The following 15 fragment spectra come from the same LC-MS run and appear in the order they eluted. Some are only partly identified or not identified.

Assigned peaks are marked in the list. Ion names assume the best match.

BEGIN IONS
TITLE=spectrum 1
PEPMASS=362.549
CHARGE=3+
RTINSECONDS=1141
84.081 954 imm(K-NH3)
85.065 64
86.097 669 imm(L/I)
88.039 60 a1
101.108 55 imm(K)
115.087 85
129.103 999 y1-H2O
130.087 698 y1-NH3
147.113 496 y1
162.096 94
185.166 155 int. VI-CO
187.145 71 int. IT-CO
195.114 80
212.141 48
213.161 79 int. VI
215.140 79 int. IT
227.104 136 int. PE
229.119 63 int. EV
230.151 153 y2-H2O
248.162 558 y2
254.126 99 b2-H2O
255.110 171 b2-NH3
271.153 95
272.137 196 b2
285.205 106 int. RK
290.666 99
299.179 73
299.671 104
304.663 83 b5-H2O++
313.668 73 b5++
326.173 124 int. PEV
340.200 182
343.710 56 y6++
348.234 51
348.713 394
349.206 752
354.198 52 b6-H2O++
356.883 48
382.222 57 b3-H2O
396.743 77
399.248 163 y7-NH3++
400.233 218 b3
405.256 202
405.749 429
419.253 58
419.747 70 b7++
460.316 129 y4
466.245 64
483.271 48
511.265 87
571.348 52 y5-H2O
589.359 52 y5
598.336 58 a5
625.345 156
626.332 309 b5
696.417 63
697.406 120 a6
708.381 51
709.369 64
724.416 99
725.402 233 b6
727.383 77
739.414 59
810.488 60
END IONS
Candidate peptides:
1) N(deam)RKPEVITK (99%)
Molecular formula: C47H84N14O15
Explained intensity: 67%
Neutral mass: 1084.625 Da
Order not fixed by the main ion series: N1-R2

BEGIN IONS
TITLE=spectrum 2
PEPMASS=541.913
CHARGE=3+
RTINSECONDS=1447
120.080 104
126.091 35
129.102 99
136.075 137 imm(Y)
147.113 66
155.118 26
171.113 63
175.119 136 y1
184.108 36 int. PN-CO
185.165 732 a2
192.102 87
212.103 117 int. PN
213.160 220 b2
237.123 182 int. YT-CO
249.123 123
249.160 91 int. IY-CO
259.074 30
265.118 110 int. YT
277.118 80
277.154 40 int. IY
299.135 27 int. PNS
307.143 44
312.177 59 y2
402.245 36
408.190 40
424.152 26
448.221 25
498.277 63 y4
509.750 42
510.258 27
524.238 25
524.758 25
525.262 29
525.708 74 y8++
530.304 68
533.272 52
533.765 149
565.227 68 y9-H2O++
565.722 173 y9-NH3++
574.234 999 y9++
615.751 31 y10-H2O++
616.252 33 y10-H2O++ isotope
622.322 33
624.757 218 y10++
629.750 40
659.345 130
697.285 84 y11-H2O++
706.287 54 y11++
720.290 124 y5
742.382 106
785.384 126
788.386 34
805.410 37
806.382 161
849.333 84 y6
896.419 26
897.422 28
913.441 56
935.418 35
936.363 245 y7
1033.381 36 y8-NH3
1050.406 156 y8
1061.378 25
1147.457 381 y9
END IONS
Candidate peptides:
1) VIYTPNSEC(cys)SVHR (90%)
Molecular formula: C67H106N20O23S2
Explained intensity: 69%
Neutral mass: 1622.717 Da
Order not fixed by the main ion series: V1-I2, S10-V11

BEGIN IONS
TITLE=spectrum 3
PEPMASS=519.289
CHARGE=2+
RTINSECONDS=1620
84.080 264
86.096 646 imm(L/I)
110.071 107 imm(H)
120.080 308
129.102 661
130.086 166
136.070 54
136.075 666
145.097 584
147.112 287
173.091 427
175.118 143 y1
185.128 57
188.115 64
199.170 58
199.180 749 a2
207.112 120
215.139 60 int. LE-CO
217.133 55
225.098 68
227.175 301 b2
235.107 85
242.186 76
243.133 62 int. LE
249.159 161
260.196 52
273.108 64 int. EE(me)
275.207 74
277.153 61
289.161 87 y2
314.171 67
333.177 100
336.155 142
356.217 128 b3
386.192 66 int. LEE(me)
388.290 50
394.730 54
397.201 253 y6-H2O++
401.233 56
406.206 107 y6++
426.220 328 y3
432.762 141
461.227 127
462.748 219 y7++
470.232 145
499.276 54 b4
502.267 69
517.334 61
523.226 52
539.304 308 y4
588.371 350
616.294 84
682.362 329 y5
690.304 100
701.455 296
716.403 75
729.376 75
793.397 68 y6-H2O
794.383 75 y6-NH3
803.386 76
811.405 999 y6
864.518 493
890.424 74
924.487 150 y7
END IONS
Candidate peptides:
1) LLEE(me)IHNR (90%)
Molecular formula: C45H76N14O14
Explained intensity: 43%
Neutral mass: 1036.563 Da
Order not fixed by the main ion series: none

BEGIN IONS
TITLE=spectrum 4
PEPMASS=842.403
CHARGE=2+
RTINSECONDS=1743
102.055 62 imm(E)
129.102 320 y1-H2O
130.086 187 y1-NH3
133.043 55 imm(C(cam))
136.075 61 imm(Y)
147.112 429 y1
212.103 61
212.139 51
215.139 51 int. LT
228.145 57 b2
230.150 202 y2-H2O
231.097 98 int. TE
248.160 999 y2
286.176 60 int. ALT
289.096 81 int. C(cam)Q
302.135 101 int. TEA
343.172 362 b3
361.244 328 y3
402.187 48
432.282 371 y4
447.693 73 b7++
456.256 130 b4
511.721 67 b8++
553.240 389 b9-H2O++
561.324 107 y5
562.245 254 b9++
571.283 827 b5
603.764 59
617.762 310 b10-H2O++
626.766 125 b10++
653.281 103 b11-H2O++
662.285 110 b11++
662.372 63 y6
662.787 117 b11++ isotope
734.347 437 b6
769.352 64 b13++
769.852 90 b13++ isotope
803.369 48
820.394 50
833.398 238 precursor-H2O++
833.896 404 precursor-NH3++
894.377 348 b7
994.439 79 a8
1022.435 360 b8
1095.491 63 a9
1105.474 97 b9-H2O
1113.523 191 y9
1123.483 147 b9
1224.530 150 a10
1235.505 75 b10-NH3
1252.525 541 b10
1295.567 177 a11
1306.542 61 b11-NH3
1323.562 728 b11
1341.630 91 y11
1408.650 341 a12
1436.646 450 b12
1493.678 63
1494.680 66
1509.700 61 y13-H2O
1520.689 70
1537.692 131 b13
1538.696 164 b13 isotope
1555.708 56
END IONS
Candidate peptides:
1) RADIDYC(cam)QTEALTK (99%)
Molecular formula: C70H114N20O26S
Explained intensity: 95%
Neutral mass: 1682.791 Da
Order not fixed by the main ion series: R1-A2

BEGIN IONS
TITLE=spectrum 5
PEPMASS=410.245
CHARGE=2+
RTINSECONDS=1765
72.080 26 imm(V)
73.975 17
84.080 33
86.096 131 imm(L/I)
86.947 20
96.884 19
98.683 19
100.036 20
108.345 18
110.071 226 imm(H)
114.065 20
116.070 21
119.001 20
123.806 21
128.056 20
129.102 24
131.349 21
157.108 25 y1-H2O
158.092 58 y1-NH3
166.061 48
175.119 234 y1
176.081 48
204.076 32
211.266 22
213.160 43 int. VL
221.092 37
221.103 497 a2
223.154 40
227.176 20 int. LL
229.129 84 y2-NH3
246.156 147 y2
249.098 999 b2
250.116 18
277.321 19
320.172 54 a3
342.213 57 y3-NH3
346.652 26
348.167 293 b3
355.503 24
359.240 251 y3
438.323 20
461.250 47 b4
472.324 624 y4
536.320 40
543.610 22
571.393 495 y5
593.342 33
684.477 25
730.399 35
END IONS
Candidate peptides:
1) (pyro)-EHVLLAR (75%)
2) other (25%)
Neutral mass: 818.475 Da

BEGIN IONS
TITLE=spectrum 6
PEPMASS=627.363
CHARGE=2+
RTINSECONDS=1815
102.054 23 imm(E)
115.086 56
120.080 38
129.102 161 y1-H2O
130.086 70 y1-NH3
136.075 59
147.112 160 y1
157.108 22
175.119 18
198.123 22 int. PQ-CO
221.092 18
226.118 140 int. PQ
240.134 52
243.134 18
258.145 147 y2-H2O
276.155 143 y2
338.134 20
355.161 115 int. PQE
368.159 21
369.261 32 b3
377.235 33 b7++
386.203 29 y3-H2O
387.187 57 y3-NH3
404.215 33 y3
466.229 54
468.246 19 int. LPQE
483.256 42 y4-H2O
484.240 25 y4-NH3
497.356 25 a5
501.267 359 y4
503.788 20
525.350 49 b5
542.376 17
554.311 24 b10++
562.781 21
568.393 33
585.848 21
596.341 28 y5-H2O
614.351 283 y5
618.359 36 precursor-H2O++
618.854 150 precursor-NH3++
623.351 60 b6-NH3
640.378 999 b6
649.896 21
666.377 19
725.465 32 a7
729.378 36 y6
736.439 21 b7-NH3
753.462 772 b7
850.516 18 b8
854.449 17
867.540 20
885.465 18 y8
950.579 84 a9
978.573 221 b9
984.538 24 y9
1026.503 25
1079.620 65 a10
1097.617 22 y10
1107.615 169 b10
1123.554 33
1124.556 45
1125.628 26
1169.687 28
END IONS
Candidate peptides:
1) RIVGVDLPQEK (99%)
Molecular formula: C55H96N16O17
Explained intensity: 87%
Neutral mass: 1252.711 Da
Order not fixed by the main ion series: G4-V5

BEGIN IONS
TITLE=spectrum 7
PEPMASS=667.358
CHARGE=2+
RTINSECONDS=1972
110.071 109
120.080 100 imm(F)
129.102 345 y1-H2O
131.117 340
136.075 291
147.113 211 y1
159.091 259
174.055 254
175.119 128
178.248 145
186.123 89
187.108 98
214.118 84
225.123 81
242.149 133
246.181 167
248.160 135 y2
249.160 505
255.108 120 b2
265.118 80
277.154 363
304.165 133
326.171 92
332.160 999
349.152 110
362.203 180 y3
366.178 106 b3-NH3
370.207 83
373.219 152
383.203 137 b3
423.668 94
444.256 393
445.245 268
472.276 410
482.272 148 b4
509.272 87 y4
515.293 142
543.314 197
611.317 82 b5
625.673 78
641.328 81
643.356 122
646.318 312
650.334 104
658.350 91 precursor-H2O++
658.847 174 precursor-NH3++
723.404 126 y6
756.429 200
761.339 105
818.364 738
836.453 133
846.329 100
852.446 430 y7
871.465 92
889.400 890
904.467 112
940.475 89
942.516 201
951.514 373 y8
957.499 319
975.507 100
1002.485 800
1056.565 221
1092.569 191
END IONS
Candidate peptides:
1) (+26)-NNKVELTFNTK (90%)
Explained intensity: 20%
Neutral mass: 1332.701 Da
Order not fixed by the main ion series: N1-N2, L6-T7

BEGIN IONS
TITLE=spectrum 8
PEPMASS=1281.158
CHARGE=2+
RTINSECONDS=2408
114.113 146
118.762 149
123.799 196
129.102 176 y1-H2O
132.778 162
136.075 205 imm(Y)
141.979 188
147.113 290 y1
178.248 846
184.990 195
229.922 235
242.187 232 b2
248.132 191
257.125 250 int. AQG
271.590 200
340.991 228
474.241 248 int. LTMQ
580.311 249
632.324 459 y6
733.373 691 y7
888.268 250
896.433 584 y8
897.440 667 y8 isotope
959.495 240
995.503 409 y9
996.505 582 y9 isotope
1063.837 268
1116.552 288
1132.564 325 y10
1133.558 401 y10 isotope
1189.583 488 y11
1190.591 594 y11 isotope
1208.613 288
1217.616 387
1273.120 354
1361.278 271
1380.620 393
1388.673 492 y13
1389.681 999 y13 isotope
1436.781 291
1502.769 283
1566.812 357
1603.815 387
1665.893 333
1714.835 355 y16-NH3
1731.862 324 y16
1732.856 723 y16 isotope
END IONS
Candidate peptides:
1) KLTMQQVETIAQGHVYTGEDALK at M+1 (85%)
2) other (15%)
Molecular formula: C111H182N30O37S
Explained intensity: 56%
Neutral mass: 2560.301 Da (M+1 peak)
Order not fixed by the main ion series: K1-L2, T3-V7, E8-I10, A11-Q12, G18-L22

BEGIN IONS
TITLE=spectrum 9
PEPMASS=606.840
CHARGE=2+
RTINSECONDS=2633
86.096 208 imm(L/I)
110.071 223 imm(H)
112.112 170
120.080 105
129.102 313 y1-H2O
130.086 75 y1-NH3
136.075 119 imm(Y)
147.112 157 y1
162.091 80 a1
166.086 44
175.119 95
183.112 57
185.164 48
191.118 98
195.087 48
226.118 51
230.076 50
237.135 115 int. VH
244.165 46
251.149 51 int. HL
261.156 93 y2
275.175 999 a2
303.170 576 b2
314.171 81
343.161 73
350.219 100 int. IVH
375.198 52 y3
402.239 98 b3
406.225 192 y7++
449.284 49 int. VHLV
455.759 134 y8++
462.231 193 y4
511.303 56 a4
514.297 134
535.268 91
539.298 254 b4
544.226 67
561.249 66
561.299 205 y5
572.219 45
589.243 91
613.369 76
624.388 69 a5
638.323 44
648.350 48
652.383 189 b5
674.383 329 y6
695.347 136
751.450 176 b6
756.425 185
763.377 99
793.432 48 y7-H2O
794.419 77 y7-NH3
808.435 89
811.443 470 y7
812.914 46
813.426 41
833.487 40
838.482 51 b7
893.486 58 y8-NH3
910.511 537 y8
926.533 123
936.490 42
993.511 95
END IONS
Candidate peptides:
1) (+26)-YIVHLVSNNK (85%)
2) other (15%)
Explained intensity: 72%
Neutral mass: 1211.665 Da
Order not fixed by the main ion series: Y1-I2

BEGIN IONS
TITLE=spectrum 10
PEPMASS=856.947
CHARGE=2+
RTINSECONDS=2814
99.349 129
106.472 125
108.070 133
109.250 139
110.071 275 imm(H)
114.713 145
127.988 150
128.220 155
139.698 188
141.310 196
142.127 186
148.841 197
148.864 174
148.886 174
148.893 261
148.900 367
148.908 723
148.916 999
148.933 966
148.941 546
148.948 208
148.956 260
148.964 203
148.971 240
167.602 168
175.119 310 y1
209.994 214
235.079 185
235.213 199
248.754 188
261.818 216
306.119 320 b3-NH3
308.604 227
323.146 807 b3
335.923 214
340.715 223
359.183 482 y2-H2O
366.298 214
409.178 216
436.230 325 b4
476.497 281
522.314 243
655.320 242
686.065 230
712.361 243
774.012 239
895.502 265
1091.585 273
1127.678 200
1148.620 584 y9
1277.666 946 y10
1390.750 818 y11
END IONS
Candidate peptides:
1) ANHLEGNFLNILW(ox)R (35%)
2) other (65%)
Neutral mass: 1711.879 Da

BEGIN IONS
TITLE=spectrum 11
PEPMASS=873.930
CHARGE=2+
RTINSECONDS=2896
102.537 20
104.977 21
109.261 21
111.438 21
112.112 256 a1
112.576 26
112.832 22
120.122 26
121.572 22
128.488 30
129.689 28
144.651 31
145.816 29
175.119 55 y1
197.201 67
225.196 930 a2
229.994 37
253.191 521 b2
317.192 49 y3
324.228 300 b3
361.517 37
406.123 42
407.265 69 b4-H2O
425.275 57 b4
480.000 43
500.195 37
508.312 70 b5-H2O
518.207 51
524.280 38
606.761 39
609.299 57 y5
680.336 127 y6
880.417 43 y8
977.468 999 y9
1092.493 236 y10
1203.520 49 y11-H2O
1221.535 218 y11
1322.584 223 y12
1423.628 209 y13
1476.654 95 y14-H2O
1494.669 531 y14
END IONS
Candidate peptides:
1) (+26)-IIATTEDPAEAYEAAR (75%)
2) other (25%)
Neutral mass: 1745.845 Da

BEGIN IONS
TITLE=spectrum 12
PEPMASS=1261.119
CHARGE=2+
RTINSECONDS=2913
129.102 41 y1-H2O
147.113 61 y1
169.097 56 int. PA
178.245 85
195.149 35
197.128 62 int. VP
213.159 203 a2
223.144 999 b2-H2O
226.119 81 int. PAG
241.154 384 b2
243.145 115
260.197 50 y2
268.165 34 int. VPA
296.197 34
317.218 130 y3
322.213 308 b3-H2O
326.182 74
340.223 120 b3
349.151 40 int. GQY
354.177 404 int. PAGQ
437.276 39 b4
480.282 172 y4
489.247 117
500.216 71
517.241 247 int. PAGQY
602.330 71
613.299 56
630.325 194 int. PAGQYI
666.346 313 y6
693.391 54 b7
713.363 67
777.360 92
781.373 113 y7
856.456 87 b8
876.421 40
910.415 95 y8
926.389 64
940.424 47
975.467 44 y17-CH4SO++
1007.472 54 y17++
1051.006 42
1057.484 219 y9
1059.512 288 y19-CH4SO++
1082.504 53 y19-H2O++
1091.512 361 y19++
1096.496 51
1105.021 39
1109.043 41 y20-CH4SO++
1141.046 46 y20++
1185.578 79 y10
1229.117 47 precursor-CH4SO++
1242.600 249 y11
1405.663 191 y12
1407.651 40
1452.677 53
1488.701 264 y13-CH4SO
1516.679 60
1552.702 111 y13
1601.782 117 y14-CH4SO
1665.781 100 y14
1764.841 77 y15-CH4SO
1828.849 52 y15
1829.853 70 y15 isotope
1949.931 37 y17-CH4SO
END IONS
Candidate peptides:
1) (+26)-ITVPAGQYIM(ox)YGKFEDGEYGIK (85%)
2) other (15%)
Explained intensity: 84%
Neutral mass: 2520.223 Da
Order not fixed by the main ion series: I1-T2, G6-Q7, G17-E18

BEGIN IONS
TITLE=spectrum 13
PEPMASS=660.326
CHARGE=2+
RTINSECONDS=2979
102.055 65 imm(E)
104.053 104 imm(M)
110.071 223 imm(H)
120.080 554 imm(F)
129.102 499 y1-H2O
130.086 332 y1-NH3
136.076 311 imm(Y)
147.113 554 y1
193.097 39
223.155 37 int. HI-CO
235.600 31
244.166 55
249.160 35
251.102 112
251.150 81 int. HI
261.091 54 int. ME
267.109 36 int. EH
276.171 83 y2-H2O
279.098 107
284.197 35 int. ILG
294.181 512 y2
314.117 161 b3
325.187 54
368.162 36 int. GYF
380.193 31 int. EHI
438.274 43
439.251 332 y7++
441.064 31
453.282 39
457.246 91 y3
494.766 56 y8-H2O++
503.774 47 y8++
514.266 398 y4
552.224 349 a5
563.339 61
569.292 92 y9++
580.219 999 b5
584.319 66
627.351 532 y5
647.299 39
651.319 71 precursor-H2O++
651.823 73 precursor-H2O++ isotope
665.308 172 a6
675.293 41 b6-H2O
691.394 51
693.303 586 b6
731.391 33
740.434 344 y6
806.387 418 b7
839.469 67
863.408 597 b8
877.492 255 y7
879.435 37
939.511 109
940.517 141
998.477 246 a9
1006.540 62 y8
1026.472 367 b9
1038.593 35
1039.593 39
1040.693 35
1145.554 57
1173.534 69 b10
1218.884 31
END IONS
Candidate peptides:
1) (pyro)-EAMEHILGYFK (75%)
2) other (25%)
Neutral mass: 1318.637 Da

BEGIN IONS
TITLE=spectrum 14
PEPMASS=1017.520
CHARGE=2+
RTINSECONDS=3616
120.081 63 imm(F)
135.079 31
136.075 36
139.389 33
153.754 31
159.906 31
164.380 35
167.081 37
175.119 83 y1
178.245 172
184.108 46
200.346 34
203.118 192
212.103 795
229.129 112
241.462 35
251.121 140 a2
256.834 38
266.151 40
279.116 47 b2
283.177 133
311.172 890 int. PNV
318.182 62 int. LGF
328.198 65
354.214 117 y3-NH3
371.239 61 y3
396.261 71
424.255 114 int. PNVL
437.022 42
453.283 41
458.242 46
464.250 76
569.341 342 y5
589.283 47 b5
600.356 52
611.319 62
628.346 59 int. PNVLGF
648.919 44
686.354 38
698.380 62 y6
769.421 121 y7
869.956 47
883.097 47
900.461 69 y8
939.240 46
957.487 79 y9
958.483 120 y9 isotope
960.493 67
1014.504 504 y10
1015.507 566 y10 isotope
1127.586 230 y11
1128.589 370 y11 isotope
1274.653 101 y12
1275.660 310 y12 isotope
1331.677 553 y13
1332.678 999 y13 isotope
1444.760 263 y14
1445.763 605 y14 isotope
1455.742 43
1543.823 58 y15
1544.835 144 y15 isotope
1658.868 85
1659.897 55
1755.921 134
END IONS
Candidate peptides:
1) FMPNVLGFLGGMAEPTPVR at M+1 (99%)
Molecular formula: C93H145N23O24S2
Explained intensity: 71%
Neutral mass: 2033.025 Da (M+1 peak)
Order not fixed by the main ion series: F1-M2, P3-N4, P15-T16, P17-V18

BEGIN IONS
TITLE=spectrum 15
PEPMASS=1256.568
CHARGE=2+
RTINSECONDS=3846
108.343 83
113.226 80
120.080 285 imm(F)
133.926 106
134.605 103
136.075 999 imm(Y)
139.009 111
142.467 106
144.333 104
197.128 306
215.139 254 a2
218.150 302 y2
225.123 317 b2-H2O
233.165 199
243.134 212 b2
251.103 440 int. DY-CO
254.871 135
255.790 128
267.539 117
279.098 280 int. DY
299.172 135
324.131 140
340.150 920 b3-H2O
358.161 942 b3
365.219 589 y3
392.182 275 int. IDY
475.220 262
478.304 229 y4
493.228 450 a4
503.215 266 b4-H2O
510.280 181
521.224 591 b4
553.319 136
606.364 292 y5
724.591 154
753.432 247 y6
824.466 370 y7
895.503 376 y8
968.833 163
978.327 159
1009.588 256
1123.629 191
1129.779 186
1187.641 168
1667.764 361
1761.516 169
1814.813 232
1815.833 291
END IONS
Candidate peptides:
1) EIDYIFDM(ox)DDDDLAAFQLFAK at M+1 (99%)
Molecular formula: C114H163N23O39S
Explained intensity: 64%
Neutral mass: 2511.121 Da (M+1 peak)
Order not fixed by the main ion series: E1-I2, I5-L13, A20-K21

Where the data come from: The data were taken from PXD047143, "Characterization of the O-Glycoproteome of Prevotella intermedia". Sample: Prevotella intermedia ATCC 25611 = DSM 20706. Conditions of this sample: strain: ATCC 25611. The enzyme used for digestion was trypsin. Instrument = Orbitrap Fusion Lumos.